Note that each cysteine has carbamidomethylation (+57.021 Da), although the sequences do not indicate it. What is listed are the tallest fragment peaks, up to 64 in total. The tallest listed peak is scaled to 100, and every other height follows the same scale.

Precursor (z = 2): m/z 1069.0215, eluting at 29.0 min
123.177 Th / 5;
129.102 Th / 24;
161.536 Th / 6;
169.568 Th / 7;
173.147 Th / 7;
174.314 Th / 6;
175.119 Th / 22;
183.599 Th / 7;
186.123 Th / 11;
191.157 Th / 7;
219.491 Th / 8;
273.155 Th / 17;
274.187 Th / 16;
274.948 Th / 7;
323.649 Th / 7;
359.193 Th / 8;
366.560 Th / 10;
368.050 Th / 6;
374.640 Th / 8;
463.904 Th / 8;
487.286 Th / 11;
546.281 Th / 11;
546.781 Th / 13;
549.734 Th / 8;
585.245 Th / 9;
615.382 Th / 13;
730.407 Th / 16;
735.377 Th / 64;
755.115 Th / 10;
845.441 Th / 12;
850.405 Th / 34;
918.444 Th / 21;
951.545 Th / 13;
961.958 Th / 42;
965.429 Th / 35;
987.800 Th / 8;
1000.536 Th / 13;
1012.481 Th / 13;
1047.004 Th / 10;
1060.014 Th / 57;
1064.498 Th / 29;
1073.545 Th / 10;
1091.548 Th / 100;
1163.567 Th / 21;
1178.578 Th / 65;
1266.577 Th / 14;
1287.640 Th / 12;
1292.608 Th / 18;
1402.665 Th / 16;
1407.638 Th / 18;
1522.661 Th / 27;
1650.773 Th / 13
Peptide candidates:
* LTSGKKDDEVVDDGFQEVR (confidence 99%)
PTMs: none
Elemental formula: C90H145N25O35
Error: -2.4 ppm
Explained intensity: 57%
Backbone bonds with an ion: 15 of 18
Measured neutral mass: 2136.028 Da
Peak identities:
123.177 Th / 5 = unassigned;
129.102 Th / 24 = unassigned;
161.536 Th / 6 = unassigned;
169.568 Th / 7 = unassigned;
173.147 Th / 7 = unassigned;
174.314 Th / 6 = unassigned;
175.119 Th / 22 = y1;
183.599 Th / 7 = unassigned;
186.123 Th / 11 = internal GK;
191.157 Th / 7 = unassigned;
219.491 Th / 8 = unassigned;
273.155 Th / 17 = internal SGK;
274.187 Th / 16 = y2;
274.948 Th / 7 = unassigned;
323.649 Th / 7 = unassigned;
359.193 Th / 8 = b4;
366.560 Th / 10 = unassigned;
368.050 Th / 6 = unassigned;
374.640 Th / 8 = unassigned;
463.904 Th / 8 = unassigned;
487.286 Th / 11 = b5;
546.281 Th / 11 = unassigned;
546.781 Th / 13 = unassigned;
549.734 Th / 8 = unassigned;
585.245 Th / 9 = unassigned;
615.382 Th / 13 = b6;
730.407 Th / 16 = b7;
735.377 Th / 64 = y6;
755.115 Th / 10 = unassigned;
845.441 Th / 12 = b8;
850.405 Th / 34 = y7;
918.444 Th / 21 = y16(2+);
951.545 Th / 13 = unassigned;
961.958 Th / 42 = y17(2+);
965.429 Th / 35 = y8;
987.800 Th / 8 = unassigned;
1000.536 Th / 13 = unassigned;
1012.481 Th / 13 = y18(2+);
1047.004 Th / 10 = unassigned;
1060.014 Th / 57 = parent-H2O(2+);
1064.498 Th / 29 = y9;
1073.545 Th / 10 = b10;
1091.548 Th / 100 = unassigned;
1163.567 Th / 21 = y10;
1178.578 Th / 65 = unassigned;
1266.577 Th / 14 = unassigned;
1287.640 Th / 12 = b12;
1292.608 Th / 18 = y11;
1402.665 Th / 16 = b13;
1407.638 Th / 18 = y12;
1522.661 Th / 27 = y13;
1650.773 Th / 13 = unassigned

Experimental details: Proteolysis was carried out with trypsin. Run on Orbitrap Fusion.